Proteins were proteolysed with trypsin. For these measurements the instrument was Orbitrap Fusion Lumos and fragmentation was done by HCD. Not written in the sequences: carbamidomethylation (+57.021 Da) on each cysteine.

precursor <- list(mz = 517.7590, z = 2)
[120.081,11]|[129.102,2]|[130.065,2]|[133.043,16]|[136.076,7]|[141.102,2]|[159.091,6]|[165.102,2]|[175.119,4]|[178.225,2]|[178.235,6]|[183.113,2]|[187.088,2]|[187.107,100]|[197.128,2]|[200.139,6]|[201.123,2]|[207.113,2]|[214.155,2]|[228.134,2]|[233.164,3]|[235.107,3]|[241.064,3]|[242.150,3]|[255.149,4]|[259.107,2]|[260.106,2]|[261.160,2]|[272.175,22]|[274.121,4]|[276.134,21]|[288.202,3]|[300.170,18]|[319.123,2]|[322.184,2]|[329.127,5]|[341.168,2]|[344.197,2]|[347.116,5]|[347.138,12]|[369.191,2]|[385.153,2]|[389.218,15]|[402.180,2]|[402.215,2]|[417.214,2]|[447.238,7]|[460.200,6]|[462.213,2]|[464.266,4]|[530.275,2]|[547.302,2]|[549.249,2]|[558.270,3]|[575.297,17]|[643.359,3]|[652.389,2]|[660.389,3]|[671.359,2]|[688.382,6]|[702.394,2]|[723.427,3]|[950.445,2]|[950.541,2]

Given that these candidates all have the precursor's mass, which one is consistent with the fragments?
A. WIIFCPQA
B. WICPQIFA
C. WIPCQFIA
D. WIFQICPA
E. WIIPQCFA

Best fit: D
Count of matched b and y ions: 1 for A, 2 for B, 1 for C, 6 for D and 1 for E.

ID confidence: 0.95
Fragment annotation: 120.081 -> imm F; 133.043 -> imm C(cam); 159.091 -> imm W; 187.107 -> y2; 214.155 -> int QI-CO; 233.164 -> int IF-CO; 242.150 -> int QI; 261.160 -> int IF; 272.175 -> a2; 274.121 -> int IC; 276.134 -> int FQ; 300.170 -> b2; 329.127 -> y3-H2O; 347.138 -> y3; 389.218 -> int IFQ; 402.180 -> int QIC; 447.238 -> b3; 547.302 -> a4; 549.249 -> int FQIC; 558.270 -> b4-NH3; 575.297 -> b4; 660.389 -> a5; 671.359 -> b5-NH3; 688.382 -> b5